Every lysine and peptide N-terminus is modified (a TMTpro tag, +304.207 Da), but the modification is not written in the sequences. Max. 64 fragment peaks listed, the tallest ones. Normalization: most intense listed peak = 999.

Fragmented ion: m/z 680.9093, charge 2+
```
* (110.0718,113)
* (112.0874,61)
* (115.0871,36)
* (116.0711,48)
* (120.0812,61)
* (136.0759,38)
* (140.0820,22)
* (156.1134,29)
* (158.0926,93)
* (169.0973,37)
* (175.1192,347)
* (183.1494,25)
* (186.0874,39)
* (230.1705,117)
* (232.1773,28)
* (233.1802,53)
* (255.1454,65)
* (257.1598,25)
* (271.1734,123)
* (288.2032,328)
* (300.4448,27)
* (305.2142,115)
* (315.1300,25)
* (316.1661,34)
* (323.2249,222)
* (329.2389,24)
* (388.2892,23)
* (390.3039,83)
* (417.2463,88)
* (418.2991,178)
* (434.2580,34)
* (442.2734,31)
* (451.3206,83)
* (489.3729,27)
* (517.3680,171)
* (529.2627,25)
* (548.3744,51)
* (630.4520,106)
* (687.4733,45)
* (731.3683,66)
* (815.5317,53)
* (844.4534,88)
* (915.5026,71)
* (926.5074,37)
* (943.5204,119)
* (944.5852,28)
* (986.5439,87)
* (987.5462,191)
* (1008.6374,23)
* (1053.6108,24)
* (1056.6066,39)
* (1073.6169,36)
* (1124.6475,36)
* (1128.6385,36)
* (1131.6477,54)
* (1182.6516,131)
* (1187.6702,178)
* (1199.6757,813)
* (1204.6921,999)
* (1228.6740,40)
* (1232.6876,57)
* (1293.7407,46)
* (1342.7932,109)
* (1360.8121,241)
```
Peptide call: LVLGQEELR
Certainty: secure, 99%
Modified residues: only the fixed ones; Monoisotopic mass: 1359.8047 Da; Matched intensity: 36%; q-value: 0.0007; Taxon: Homo sapiens; Precursor neutral mass: 1359.804 Da
Fragment annotation: 112.0874: imm(R-NH3), 158.0926: y1-NH3, 175.1192: y1, 271.1734: y2-NH3, 288.2032: y2, 305.2142: cleaved tag, 315.1300: internal GQE, 390.3039: a1, 417.2463: y3, 418.2991: b1, 489.3729: a2, 517.3680: b2, 529.2627: y4-NH3, 630.4520: b3, 687.4733: b4, 731.3683: y6, 815.5317: b5, 844.4534: y7, 943.5204: y8, 1073.6169: b7, 1360.8121: prec

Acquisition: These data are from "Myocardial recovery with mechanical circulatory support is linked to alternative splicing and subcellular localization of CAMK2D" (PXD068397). Taxon: Homo sapiens. The digest was prepared with trypsin. The experiment used Q Exactive HF-X as its mass spectrometer. Processing: isotope clusters collapsed and converted to charge 1; other peaks left as measured.